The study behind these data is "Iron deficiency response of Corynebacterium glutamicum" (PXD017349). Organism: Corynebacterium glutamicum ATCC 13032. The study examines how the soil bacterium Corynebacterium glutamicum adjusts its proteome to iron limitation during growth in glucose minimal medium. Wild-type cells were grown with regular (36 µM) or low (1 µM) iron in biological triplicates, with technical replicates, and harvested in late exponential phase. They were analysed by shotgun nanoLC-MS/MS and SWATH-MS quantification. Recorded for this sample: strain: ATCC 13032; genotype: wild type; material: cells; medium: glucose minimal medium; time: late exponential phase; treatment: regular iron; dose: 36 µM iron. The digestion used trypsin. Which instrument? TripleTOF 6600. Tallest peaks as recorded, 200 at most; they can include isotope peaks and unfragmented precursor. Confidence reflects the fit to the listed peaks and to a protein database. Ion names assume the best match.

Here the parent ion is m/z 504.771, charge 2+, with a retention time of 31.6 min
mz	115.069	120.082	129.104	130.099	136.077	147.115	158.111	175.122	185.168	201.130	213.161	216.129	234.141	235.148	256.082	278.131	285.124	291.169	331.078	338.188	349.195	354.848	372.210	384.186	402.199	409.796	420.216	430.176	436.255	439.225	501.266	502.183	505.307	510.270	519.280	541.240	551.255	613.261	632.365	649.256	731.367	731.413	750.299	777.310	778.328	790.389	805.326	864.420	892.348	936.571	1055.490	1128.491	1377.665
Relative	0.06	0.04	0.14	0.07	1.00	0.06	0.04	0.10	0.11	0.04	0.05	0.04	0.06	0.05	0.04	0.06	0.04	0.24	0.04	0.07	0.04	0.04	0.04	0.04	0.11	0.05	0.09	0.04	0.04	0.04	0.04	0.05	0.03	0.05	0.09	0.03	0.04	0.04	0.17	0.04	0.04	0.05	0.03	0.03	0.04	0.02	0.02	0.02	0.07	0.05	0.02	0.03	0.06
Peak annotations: 136.077 is imm. Y, 291.169 is y3, 632.365 is y6, 129.104 is y1-H2O, 185.168 is internal-VL-CO, 402.199 is y4-H2O, 420.216 is y4, 519.280 is y5, 234.141 is y2, 147.115 is y1, 213.161 is internal-VL, 501.266 is y5-H2O
Candidates, best first:
- GGYVLVEGSK [very high]
Mods: none
Elemental formula: C45H73N11O15
Cleavages seen: 6 of 9
Protein match: Transketolase (Cgl1574, Q8NQ65)
Residues: 549-558
Organism: Corynebacterium glutamicum
Observed mass: 1007.527 Da